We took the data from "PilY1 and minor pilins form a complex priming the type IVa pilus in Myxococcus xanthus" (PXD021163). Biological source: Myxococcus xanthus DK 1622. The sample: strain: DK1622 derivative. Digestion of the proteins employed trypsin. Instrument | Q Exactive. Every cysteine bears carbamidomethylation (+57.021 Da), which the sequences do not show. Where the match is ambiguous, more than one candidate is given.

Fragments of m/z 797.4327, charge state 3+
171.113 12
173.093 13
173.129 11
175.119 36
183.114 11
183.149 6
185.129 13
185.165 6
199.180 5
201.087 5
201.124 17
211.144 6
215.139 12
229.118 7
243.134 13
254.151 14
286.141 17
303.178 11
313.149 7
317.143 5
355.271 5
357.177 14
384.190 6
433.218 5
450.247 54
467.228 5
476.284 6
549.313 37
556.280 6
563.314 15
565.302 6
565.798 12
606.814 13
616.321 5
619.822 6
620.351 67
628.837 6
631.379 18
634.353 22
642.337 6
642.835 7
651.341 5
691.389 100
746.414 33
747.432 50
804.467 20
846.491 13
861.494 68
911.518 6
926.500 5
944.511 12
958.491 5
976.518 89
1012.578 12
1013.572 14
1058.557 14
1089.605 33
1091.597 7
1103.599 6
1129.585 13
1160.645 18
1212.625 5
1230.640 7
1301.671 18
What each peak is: y1 (175.119), y2 (303.178), y3 (450.247), y4 (549.313), y5 (620.351), y6 (691.389), y7 (804.467), y8 (861.494), y9 (976.518), y10 (1089.605), y11 (1160.645), b3 (355.271), b5 (631.379), b6 (746.414), b8 (944.511), b9 (1058.557), b10 (1129.585), b10^2+ (565.302), b11 (1230.640), b12 (1301.671), b12^2+ (651.341), y3-17 (433.218), b8-18 (926.500), b11-18 (1212.625), b11-18^2+ (606.814), b12-18^2+ (642.337), b12-17^2+ (642.835), GL internal (171.113), AT internal (173.093), AL internal (185.129), LD-28 internal (201.124), LE-28 internal (215.139), LD internal (229.118), LE internal (243.134), LDG internal (286.141), PTN internal (313.149), ALDG internal (357.177), PTNA internal (384.190)
Call: KILEFDPTNATALDGLAAVFQR
How sure: confident
Could also be: nothing close
Modified residues: none
Formula: C108H172N28O33
Monoisotopic mass: 2389.2642 Da
Mass error: +5.1 ppm
Bond coverage: 17 of 21
From protein: Adventurous gliding motility protein AgmK (agmK, Q1D2V1)
Residues: 2624-2645
Protein's organism: Myxococcus xanthus
Order not shown by the fragments: K1-L3, E4-F5, P7-T8